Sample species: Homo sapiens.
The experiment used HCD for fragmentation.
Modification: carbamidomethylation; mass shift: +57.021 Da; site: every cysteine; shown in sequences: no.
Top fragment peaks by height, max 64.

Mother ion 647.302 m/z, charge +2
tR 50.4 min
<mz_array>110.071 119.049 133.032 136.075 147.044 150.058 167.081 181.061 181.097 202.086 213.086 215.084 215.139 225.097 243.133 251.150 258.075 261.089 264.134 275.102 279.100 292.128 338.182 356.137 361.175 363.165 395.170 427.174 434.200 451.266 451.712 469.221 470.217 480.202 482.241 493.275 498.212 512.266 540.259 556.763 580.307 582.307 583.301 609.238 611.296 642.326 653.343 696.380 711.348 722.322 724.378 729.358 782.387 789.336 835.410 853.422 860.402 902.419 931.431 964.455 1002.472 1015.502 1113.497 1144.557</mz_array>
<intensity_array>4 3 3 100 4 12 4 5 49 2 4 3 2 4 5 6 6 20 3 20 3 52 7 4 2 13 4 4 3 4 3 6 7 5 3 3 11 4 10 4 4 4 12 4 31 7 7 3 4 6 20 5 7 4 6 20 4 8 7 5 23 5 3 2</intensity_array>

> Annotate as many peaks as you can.
150.06  y1
279.10  y2
642.33  y5
729.36  y6
860.40  y7
931.43  y8
1002.47  y9
292.13  b2
363.17  b3
434.20  b4
789.34  b7
395.17  b7 2+
902.42  b8
451.71  b8 2+
1015.50  b9
261.09  y2-H2O
711.35  y6-H2O
1113.50  y10-NH3
556.76  y10-H2O 2+
275.10  b2-NH3
264.13  a2
215.14  internal-LE-CO
225.10  internal-SH
243.13  internal-LE
251.15  internal-HL
338.18  internal-SHL
356.14  internal-MSH
427.17  internal-AMSH
451.27  internal-SHLL
469.22  internal-MSHL
493.28  internal-HLLE
110.07  Imm-H
136.08  Imm-Y

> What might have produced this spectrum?
YQAAMSHLLEM
Confidence in the match: confident, 99%

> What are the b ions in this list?
b2, b3, b4, b7, b8 and b9.

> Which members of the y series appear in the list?
y1, y2, y5, y6, y7, y8 and y9.